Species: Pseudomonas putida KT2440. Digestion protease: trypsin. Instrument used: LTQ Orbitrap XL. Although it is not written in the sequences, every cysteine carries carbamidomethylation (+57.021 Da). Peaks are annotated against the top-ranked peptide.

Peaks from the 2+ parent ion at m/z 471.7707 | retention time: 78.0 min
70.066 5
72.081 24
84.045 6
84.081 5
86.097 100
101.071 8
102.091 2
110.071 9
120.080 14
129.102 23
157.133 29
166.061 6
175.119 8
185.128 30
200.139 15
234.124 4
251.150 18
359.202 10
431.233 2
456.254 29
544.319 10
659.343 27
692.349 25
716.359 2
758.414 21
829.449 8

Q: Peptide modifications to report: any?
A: None.

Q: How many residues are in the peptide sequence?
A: 8 residues long.

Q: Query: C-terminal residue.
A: Residue: arginine (R).

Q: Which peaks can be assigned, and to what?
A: 86.097 imm(L/I), 185.128 b2, 157.133 a2, 659.343 y5, 72.081 imm(V), 758.414 y6, 544.319 y4, 175.119 y1, 101.071 imm(Q), 829.449 y7, 84.045 imm(Q-NH3), 431.233 y3

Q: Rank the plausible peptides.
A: LAVDIQQR
Confidence: 99%
Other candidates: n/a

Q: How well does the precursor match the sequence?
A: Calculation gives m/z 471.7720, hence an error of -2.7 ppm.

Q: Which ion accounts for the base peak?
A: The ion imm(L/I) accounts for m/z 86.097: the immonium ion of leucine or isoleucine.

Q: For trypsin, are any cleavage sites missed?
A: No missed sites.